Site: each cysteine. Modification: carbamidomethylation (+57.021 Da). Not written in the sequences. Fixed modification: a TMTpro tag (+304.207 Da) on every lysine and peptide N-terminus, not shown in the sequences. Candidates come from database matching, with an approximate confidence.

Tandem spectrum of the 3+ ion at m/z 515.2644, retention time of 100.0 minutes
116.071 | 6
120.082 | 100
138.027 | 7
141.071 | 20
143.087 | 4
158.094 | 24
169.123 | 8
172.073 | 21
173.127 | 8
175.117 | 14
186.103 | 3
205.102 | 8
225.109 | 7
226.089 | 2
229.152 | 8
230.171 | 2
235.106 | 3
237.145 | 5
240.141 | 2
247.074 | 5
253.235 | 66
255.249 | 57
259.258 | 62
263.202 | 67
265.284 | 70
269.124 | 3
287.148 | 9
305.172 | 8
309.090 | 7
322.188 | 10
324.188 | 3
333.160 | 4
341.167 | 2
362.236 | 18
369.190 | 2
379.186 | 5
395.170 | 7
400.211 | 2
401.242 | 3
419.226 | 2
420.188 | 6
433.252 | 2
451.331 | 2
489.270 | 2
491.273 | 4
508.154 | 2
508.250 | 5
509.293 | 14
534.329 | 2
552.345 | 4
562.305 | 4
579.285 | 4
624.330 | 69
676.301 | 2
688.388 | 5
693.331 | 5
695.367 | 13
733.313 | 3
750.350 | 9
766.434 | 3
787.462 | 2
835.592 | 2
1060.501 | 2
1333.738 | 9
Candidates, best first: {"GFDAVGNAADFR": 0.99}
Chemical formula: C62[13C]7H103N17[15N]2O21
Share of listed intensity explained: 33%
Cleavages seen: 9 of 11
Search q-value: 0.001
Species: Cricetulus griseus
Order not fixed by the main ion series: F2-D3, A9-D10
Explained peaks:
mz,ion
175.12,y1+ +R
322.19,y2+ +F
508.25,y4+ +AD
579.29,y5+ +A
693.33,y6+ +N
750.35,y7+ +G
362.24,b1+ +G
624.33,b3+ +FD
695.37,b4+ +A
158.09,y1-NH3+
420.19,y3-NH3+
676.30,y6-NH3+
120.08,immonium F

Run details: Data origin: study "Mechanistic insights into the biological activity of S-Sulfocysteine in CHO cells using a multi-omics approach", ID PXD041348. The origin of the sample is Cricetulus griseus. Cleavage enzyme: trypsin. Tandem mass spectra were obtained on timsTOF Pro.